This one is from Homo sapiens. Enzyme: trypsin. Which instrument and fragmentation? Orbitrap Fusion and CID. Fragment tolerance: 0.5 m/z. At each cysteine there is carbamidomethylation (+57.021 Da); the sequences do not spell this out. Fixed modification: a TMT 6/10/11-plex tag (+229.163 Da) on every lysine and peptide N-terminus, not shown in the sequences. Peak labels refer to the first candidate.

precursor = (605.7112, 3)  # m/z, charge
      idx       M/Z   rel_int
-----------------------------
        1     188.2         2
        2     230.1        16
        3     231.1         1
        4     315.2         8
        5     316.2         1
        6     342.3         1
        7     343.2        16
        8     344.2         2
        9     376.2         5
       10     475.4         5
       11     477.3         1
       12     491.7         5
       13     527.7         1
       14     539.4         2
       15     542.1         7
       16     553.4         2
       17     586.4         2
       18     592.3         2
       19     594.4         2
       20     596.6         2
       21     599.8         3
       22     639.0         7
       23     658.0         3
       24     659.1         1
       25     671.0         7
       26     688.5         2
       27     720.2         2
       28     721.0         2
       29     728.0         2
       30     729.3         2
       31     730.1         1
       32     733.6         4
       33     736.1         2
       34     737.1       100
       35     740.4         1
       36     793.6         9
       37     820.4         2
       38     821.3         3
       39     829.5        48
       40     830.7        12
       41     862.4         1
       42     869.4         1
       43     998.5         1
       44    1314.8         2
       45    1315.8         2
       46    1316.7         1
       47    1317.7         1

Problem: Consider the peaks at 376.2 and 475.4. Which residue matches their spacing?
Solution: Spacing 99.2 -> valine (V), residue mass 99.1.

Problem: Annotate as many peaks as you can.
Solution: y1 +K 376.2; y2 +V 475.4; y4 +EE 733.6; y7++ +GKE 639.0; y8++ +V 688.5; y9++ +P 737.1; y9+++ 491.7; b1 +L 343.2; b4 +PVG 596.6; b6++ +KE 542.1; b8++ +EE 671.0; y9-H2O++ 728.0; a1 315.2; precursor-H2O+++ 599.8

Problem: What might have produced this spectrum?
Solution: LPVGKEEEVK
ID confidence: 99%

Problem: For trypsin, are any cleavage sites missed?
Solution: Missed cleavages: 1; C-terminal to K5.

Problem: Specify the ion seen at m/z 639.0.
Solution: The peak at m/z 639.0 belongs to y7++, i.e. the last 7 residues (GKEEEVK), charge 2+.